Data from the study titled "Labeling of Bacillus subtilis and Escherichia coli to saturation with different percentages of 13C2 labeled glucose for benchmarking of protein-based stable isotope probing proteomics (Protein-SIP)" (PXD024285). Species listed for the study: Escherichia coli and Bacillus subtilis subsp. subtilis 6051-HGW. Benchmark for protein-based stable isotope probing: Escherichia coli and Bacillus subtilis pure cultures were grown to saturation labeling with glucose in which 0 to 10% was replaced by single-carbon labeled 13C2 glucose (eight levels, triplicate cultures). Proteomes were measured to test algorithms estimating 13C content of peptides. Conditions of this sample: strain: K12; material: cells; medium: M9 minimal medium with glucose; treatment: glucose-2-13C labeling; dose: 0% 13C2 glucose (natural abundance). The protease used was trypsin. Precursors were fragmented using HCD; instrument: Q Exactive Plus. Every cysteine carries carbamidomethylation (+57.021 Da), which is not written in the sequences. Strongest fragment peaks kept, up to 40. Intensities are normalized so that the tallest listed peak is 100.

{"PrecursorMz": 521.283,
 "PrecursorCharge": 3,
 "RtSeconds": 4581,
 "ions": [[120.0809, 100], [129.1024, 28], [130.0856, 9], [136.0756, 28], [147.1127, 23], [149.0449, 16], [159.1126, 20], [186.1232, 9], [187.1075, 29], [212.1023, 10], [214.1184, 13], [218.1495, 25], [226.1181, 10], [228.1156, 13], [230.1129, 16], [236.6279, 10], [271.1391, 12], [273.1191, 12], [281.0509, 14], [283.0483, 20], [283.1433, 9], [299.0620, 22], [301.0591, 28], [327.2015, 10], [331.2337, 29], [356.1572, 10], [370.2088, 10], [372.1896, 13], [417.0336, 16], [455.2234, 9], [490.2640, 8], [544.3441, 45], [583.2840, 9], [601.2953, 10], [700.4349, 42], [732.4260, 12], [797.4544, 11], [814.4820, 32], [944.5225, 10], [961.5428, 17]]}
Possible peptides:
1. VSGQTQFNGVNVLAK | 99%
Monoisotopic mass: 1560.8260 Da
Intensity explained: 73%
Cleavages seen: 9 of 14
Neutral mass: 1560.827 Da
Order taken from the database: V1-S2, G3-Q4, T5-Q6, G9-V10, N11-V12
Fragment matches:
120.0809,immonium F
129.1024,y1-H2O+
130.0856,y1-NH3+
147.1127,y1+
159.1126,a2+
186.1232,internal VN-CO
187.1075,b2+
212.1023,internal QT-H2O
214.1184,internal VN
218.1495,y2+
226.1181,b3-H2O+
230.1129,internal QT
271.1391,internal NGV
273.1191,internal SGQ
327.2015,internal NVL
331.2337,y3+
370.2088,internal GVNV
372.1896,b4+
455.2234,b5-H2O+
544.3441,y5+
583.2840,b6-H2O+
601.2953,b6+
700.4349,y7+
797.4544,y8-NH3+
814.4820,y8+
944.5225,y9-NH3+
961.5428,y9+